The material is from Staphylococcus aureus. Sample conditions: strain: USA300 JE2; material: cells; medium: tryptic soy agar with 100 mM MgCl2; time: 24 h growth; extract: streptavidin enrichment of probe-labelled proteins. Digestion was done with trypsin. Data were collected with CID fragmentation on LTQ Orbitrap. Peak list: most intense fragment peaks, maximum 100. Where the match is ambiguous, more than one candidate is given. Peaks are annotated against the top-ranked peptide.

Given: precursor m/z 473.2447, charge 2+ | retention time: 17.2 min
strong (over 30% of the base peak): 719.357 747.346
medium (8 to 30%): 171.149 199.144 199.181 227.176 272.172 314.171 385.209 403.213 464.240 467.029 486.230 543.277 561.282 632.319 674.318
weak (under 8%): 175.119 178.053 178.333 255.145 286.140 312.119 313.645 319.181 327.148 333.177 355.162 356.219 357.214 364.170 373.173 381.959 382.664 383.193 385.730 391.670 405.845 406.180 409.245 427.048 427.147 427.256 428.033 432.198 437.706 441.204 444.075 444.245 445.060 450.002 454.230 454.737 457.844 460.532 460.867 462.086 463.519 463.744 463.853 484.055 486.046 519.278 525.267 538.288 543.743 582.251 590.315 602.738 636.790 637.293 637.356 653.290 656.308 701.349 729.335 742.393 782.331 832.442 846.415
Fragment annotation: a_2 = 171.15, y_1 = 175.12, b_2 = 199.14, y_2-NH3 = 255.15, y_2 = 272.17, int. VDA = 286.14, b_3 = 314.17, a_4 = 357.21, int. VDAS = 373.17, b_4 = 385.21, y_3 = 403.21, b_5-H2O = 454.23, p-H2O++ = 464.24, b_6-H2O = 525.27, b_6 = 543.28, y_5 = 561.28, y_6 = 632.32, b_7-H2O = 656.31, b_7 = 674.32, y_7-H2O = 729.34, y_7 = 747.35, y_8 = 846.42
Suggested sequence: VVDASAMPR
Confidence: high, 99%
Chemical formula: C39H68N12O13S | Calculated mass: 944.4750 Da | Precursor mass error: -0.1 ppm | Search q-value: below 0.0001 | Protein match: Oxygen-dependent choline dehydrogenase (betA, P60336) | Protein positions: 507-515 | Residues whose order the peaks leave open: S5-A6